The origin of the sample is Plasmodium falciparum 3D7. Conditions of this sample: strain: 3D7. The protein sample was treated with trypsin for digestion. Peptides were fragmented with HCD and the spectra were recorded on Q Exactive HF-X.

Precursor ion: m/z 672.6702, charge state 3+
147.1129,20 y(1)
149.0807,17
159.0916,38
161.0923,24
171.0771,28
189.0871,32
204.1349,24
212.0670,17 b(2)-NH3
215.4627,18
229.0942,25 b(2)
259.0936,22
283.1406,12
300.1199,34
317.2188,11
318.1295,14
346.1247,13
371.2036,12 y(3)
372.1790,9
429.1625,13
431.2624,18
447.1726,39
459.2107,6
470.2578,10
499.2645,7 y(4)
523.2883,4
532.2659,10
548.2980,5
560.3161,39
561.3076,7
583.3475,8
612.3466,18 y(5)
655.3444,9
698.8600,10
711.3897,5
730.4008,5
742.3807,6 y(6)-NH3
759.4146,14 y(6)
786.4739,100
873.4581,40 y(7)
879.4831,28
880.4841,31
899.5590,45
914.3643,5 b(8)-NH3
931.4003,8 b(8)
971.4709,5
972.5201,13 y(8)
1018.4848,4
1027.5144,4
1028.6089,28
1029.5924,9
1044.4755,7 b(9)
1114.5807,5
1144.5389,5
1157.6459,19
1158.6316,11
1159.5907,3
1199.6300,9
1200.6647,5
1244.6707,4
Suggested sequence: NNAEEMKNLVNFLQSHK
Match probability: 99%
PTMs: none; Elemental formula: C86H138N26O28S; Bond coverage: 9 of 16; Protein match: Merozoite surface protein 9 (MSP9, Q8I5D2); Precursor neutral mass: 2014.989 Da; Order not shown by the fragments: A3-N8, S15-H16
Probable second peptide in the scan: TSEEILLENIGK, charge 2, m/z 673.36; its peaks: b(2) 189.09, y(2) 204.13, y(3) 317.22, b(3) 318.13, y(4) 431.26, b(4) 447.17, y(7) 786.47, y(8) 899.56, y(10) 1157.65, y(11) 1244.67